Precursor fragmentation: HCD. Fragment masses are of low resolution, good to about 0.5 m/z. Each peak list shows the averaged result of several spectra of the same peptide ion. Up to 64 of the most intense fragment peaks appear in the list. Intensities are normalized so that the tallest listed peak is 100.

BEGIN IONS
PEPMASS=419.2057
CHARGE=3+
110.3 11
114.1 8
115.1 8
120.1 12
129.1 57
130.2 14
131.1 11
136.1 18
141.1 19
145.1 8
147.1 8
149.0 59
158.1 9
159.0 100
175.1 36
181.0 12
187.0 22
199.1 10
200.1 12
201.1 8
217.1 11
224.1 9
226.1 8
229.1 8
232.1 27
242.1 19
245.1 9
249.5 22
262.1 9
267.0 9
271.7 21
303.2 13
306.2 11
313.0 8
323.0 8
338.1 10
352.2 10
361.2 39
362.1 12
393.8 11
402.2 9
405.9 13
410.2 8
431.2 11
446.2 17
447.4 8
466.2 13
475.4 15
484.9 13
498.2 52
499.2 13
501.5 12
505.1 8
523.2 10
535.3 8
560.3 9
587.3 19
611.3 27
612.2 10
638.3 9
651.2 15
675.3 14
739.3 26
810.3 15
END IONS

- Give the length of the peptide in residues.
  Its length is 12 residues.

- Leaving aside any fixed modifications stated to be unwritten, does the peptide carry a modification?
  Negative.

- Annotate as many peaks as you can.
  175.1 → y1 +R
232.1 → y2 +G
361.2 → y3 +E
498.2 → y4 +H
611.3 → y5 +L
739.3 → y6 +Q
810.3 → y7 +A
405.9 → y7^2
484.9 → y9^2 +GT
535.3 → y10^2 +T
187.0 → b2 +DA
446.2 → b5 +TGT
323.0 → b7^2 +AQ
158.1 → y1-NH3
159.0 → a2
362.1 → y3 isotope
612.2 → y5 isotope

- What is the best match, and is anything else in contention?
  DATGTAQLHEGR
Confidence in the match: 0.99

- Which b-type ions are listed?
  b2, b5 and b7.

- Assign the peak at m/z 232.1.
  The peak at m/z 232.1 is the ion y2, which here means the last 2 residues (GR), charge 1+.